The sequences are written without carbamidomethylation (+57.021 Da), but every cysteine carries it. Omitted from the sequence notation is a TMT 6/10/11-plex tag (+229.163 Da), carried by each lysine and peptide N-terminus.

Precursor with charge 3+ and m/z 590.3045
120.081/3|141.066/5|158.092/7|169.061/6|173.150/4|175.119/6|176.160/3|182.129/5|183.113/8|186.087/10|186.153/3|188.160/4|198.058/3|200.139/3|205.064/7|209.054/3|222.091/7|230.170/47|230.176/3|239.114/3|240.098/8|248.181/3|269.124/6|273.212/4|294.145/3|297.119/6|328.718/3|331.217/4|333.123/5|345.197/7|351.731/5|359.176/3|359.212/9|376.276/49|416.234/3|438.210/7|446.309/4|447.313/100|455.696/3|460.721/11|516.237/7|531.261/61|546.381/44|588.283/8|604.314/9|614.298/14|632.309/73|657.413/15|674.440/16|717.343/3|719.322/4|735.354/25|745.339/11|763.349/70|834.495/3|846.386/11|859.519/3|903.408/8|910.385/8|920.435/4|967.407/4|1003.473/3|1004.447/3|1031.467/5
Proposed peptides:
- EGDTMM(+15.99)GQQVAK | 99%
Formula: C67[13C]8H127N17[15N]2O25S2; Monoisotopic mass: 1767.8901 Da; Share of listed intensity explained: 78%; Bond coverage: 11 of 11; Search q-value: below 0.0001; Source protein: Prostaglandin reductase 1 (PTGR1, Q14914); Organism: Homo sapiens; Observed mass: 1767.892 Da; Residues the ladder does not order: none
Ions assigned:
m/z 376.276: y1
m/z 447.313: y2
m/z 546.381: y3
m/z 674.440: y4
m/z 859.519: y6
m/z 359.212: b1
m/z 416.234: b2
m/z 531.261: b3
m/z 632.309: b4
m/z 763.349: b5
m/z 910.385: b6
m/z 967.407: b7
m/z 657.413: y4-NH3
m/z 614.298: b4-H2O
m/z 745.339: b5-H2O
m/z 846.386: b6-CH4SO
m/z 903.408: b7-CH4SO
m/z 1031.467: b8-CH4SO
m/z 331.217: a1
m/z 604.314: a4
m/z 735.354: a5
m/z 158.092: int GQ-CO
m/z 186.087: int GQ
m/z 205.064: int M(+15.99)G
m/z 333.123: int M(+15.99)GQ
m/z 230.170: whole tag

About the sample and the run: Source species: Homo sapiens. Recorded for this sample: run type: fraction series; material: cells; fraction: 3. Digestion was done with trypsin. Acquired on Q Exactive HF with HCD.